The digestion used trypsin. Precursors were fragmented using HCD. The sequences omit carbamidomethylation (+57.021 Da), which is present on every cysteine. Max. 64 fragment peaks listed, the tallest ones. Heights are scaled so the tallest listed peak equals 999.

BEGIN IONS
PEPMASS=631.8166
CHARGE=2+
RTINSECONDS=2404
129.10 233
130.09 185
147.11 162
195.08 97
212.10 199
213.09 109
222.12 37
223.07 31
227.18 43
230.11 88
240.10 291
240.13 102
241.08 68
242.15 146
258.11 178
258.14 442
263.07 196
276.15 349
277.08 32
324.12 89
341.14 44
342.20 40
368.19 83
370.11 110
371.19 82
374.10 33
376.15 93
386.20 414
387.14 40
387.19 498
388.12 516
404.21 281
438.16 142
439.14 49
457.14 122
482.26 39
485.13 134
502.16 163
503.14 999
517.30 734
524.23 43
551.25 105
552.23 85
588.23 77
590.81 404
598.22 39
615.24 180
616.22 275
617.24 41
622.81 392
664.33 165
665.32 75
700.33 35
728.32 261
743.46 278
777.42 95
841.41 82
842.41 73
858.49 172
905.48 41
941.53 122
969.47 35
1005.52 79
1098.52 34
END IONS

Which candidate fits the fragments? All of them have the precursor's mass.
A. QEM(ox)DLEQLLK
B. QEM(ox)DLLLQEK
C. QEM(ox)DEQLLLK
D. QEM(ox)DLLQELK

Choice B, QEM(ox)DLLLQEK. Looking at matched b and y ions, we get 5 for A, 8 for B, 5 for C and 6 for D.

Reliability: 99%
Peak assignments: y1-H2O (129.10), y1-NH3 (130.09), y1 (147.11), int(LL) (227.18), a2 (230.11), b2-H2O (240.10), b2-NH3 (241.08), int(LQ) (242.15), b2 (258.11), y2-H2O (258.14), int(M(ox)D) (263.07), y2 (276.15), int(EM(ox)) (277.08), b3-CH4SO (341.14), int(DLL) (342.20), int(LQE) (371.19), int(M(ox)DL) (376.15), y3-H2O (386.20), b3-H2O (387.14), y3-NH3 (387.19), b3-NH3 (388.12), y3 (404.21), b4-H2O (502.16), b4-NH3 (503.14), y4 (517.30), b5-H2O (615.24), b5-NH3 (616.22), p-H2O²⁺ (622.81), b6-H2O (728.32), y6 (743.46), b7-H2O (841.41), y7 (858.49), y8-CH4SO (941.53), b8-H2O (969.47), y8 (1005.52), b9-H2O (1098.52)